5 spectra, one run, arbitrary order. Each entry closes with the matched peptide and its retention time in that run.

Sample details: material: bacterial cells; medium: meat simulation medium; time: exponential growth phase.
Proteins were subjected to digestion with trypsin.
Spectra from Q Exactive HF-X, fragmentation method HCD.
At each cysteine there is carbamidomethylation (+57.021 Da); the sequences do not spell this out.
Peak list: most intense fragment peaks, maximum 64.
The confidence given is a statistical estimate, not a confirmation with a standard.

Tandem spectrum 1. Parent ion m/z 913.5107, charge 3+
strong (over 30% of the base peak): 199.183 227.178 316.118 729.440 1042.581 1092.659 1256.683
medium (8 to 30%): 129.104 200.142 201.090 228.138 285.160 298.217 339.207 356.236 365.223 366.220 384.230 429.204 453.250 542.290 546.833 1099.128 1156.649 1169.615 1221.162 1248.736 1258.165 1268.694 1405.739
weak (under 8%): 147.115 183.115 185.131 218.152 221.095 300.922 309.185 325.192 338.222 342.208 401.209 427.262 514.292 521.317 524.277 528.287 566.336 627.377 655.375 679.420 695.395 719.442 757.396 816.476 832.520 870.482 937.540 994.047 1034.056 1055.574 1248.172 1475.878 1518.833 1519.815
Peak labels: 147.115 -> y1 | 218.152 -> y2 | 365.223 -> y3 | 183.115 -> y3^2 | 528.287 -> y4 | 757.396 -> y6 | 870.482 -> y7 | 1055.574 -> y10 | 1169.615 -> y11 | 1268.694 -> y12 | 1405.739 -> y13 | 1518.833 -> y14 | 994.047 -> y18^2 | 1042.581 -> y19^2 | 1099.128 -> y20^2 | 1156.649 -> y21^2 | 1221.162 -> y22^2 | 1256.683 -> y23^2 | 227.178 -> b2 | 298.217 -> b3 | 427.262 -> b4 | 542.290 -> b5 | 655.375 -> b6 | 129.104 -> y1-18 | 200.142 -> y2-18 | 1034.056 -> y19-17^2 | 1248.172 -> y23-17^2 | 524.277 -> b5-18 | 199.183 -> a2 | 514.292 -> a5 | 627.377 -> a6 | 185.131 -> IA internal | 201.090 -> AE internal | 228.138 -> NL internal | 316.118 -> AED internal | 325.192 -> LPN internal | 429.204 -> IAED internal | 453.250 -> PNLQ internal | 566.336 -> PNLQL internal | 679.420 -> PNLQLL internal
Putative peptide: LIAEDLPNLQLLHVNGGALTQYFAK 99%
Recorded at 62.8 min

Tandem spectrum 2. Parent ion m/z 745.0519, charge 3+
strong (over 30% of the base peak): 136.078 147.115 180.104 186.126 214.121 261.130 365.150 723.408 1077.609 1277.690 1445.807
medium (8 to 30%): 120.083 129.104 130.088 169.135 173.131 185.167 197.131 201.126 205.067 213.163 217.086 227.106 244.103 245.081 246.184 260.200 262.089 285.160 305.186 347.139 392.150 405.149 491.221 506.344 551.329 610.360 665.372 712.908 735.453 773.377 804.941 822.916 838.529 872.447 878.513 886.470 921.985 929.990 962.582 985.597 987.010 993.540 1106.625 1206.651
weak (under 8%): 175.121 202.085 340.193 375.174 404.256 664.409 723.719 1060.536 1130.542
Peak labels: 147.115 -> y1 | 246.184 -> y2 | 506.344 -> y4 | 878.513 -> y7 | 993.540 -> y8 | 1106.625 -> y9 | 610.360 -> y10^2 | 1445.807 -> y12 | 723.408 -> y12^2 | 804.941 -> y13^2 | 886.470 -> y14^2 | 929.990 -> y15^2 | 987.010 -> y16^2 | 1060.536 -> y17^2 | 261.130 -> b2 | 375.174 -> b3 | 129.104 -> y1-18 | 130.088 -> y1-17 | 197.131 -> b2-64 | 723.719 -> prec-64^3 | 340.193 -> PEI internal | 347.139 -> NSY-18 internal | 365.150 -> NSY internal | 392.150 -> EDF internal | 120.083 -> F immonium | 136.078 -> Y immonium
Putative peptide: IM[Oxidation]NSYYPEILDKEDFIVK 99%
Probably mixed in: NVAEDGGIALFVGTK [z=2] - 214.121 -> b2 | 285.160 -> b3 | 305.186 -> y3 | 404.256 -> y4 | 551.329 -> y5 | 664.409 -> y6 | 735.453 -> y7 | 962.582 -> y10 | 1077.609 -> y11 | 1206.651 -> y12 | 1277.690 -> y13
Recorded at 54.4 min

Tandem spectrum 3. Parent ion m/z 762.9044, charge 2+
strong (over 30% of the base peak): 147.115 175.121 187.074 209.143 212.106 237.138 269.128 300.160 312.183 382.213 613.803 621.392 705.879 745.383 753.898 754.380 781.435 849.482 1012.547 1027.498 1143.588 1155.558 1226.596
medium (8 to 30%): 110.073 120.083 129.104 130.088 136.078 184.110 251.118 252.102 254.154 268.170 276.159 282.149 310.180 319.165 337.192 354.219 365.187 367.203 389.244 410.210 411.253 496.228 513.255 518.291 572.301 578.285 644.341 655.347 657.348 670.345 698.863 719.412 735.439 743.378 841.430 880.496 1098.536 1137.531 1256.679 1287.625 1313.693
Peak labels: 175.121 -> y1 | 312.183 -> y2 | 411.253 -> y3 | 621.392 -> y5 | 735.439 -> y6 | 849.482 -> y7 | 1012.547 -> y8 | 1143.588 -> y9 | 572.301 -> y9^2 | 1256.679 -> y10 | 1313.693 -> y11 | 657.348 -> y11^2 | 705.879 -> y12^2 | 212.106 -> b2 | 269.128 -> b3 | 382.213 -> b4 | 513.255 -> b5 | 251.118 -> b3-18 | 252.102 -> b3-17 | 365.187 -> b4-17 | 496.228 -> b5-17 | 184.110 -> a2 | 354.219 -> a4 | 753.898 -> prec-18^2 | 209.143 -> VH-28 internal | 237.138 -> VH internal | 268.170 -> PGI internal | 110.073 -> H immonium | 136.078 -> Y immonium
Putative peptide: NPGIMYNNPIVHR 99%
Probably mixed in: EGLAGAGEWHELEK [z=2] - 147.115 -> y1 | 187.074 -> b2 | 276.159 -> y2 | 300.160 -> b3 | 389.244 -> y3 | 518.291 -> y4 | 655.347 -> y5 | 841.430 -> y6 | 1027.498 -> y8 | 1098.536 -> y9 | 1155.558 -> y10 | 1226.596 -> y11
Recorded at 43.3 min

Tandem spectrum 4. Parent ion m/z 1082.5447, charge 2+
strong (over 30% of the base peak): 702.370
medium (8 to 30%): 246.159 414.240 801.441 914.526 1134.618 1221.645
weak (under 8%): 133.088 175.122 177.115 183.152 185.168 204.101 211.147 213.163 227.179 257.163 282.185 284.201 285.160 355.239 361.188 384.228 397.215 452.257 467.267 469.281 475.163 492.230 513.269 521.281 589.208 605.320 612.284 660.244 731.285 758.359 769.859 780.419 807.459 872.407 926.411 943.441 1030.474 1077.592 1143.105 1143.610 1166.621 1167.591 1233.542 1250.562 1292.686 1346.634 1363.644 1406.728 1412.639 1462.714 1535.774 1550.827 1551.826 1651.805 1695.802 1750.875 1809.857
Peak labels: 175.122 -> y1 | 246.159 -> y2 | 361.188 -> y3 | 492.230 -> y4 | 605.320 -> y5 | 702.370 -> y6 | 801.441 -> y7 | 914.526 -> y8 | 1077.592 -> y9 | 1134.618 -> y10 | 1221.645 -> y11 | 1292.686 -> y12 | 1406.728 -> y13 | 1535.774 -> y14 | 1695.802 -> y15 | 1809.857 -> y16 | 213.163 -> b2 | 284.201 -> b3 | 355.239 -> b4 | 469.281 -> b5 | 758.359 -> b7 | 872.407 -> b8 | 943.441 -> b9 | 1030.474 -> b10 | 1250.562 -> b12 | 1363.644 -> b13 | 1462.714 -> b14 | 452.257 -> b5-17 | 612.284 -> b6-17 | 926.411 -> b9-17 | 1233.542 -> b12-17 | 1346.634 -> b13-17 | 185.168 -> a2 | 183.152 -> PI-28 internal | 211.147 -> PI internal | 475.163 -> ANCE internal
Putative peptide: VLAANCENASGYLVPIMDAR 99%
Recorded at 56.1 min

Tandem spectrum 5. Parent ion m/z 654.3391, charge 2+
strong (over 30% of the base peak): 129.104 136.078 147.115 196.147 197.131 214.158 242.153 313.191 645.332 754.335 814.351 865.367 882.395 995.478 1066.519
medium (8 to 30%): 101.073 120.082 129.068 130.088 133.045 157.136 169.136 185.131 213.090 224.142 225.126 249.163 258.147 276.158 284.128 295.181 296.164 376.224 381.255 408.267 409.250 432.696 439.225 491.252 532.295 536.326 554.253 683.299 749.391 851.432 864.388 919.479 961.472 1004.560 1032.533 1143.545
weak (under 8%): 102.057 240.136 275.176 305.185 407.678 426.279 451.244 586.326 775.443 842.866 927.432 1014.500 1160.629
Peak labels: 147.115 -> y1 | 276.158 -> y2 | 439.225 -> y3 | 554.253 -> y4 | 683.299 -> y5 | 754.335 -> y6 | 882.395 -> y7 | 995.478 -> y8 | 1066.519 -> y9 | 242.153 -> b2 | 313.191 -> b3 | 426.279 -> b4 | 129.104 -> y1-18 | 130.088 -> y1-17 | 258.147 -> y2-18 | 864.388 -> y7-18 | 865.367 -> y7-17 | 432.696 -> y7-18^2 | 224.142 -> b2-18 | 225.126 -> b2-17 | 295.181 -> b3-18 | 296.164 -> b3-17 | 408.267 -> b4-18 | 409.250 -> b4-17 | 536.326 -> b5-18 | 851.432 -> b8-18 | 1014.500 -> b9-18 | 1143.545 -> b10-18 | 101.073 -> a1 | 214.158 -> a2 | 645.332 -> prec-18^2 | 157.136 -> IA-28 internal | 185.131 -> IA internal | 102.057 -> E immonium | 136.078 -> Y immonium
Putative peptide: QIALQAEDYEK 99%
Recorded at 39.8 min